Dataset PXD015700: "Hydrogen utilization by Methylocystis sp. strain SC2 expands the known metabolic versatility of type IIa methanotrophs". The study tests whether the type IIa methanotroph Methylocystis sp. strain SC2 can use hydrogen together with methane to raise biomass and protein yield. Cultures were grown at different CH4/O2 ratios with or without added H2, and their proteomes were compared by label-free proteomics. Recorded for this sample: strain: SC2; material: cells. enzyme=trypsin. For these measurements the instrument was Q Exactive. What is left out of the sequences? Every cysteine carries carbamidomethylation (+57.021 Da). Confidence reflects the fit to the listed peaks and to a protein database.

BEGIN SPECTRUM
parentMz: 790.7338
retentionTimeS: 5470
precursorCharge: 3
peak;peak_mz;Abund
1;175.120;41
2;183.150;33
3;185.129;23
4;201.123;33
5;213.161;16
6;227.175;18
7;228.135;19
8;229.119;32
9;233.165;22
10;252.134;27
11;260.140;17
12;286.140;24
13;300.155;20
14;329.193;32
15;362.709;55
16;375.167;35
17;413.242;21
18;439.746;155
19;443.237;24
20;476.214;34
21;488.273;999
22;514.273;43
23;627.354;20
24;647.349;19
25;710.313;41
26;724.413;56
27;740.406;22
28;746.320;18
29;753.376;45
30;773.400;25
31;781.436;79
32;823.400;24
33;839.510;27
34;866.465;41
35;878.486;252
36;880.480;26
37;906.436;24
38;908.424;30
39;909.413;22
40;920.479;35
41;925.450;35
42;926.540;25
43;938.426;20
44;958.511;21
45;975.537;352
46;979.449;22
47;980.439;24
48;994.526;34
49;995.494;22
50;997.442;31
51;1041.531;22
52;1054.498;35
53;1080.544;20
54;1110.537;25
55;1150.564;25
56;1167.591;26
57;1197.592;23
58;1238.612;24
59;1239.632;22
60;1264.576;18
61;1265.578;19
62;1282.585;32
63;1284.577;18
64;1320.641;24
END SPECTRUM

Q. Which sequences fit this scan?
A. WTPYNTYAIDGLPPGPIANPGR, 99%

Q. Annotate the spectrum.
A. 488.273 y10++ | 975.537 y10+ | 878.486 y9+ | 439.746 y9++ | 781.436 y8+ | 724.413 y7+ | 362.709 y7++ | 514.273 y5+ | 175.120 y1+ | 710.313 internal PYNTYA | 375.167 internal PYN | 476.214 internal TPYN | 201.123 internal ID-CO | 229.119 internal ID | 1282.585 b11+ | 329.193 y3+ | 997.442 b8+ | 252.134 internal PPG | 1110.537 b9+ | 443.237 y4+ | 286.140 internal IDG | 185.129 internal AI | 958.511 y10-NH3+ | 627.354 y6+ | 300.155 internal AID | 1265.578 b11-H2O+ isotope | 746.320 b6-NH3+ | 1264.576 b11-H2O+ | 260.140 a2+

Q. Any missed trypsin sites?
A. Zero.

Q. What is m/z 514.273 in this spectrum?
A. m/z 514.273 is assigned as y5+, that is, the last 5 residues (ANPGR), charge 1+.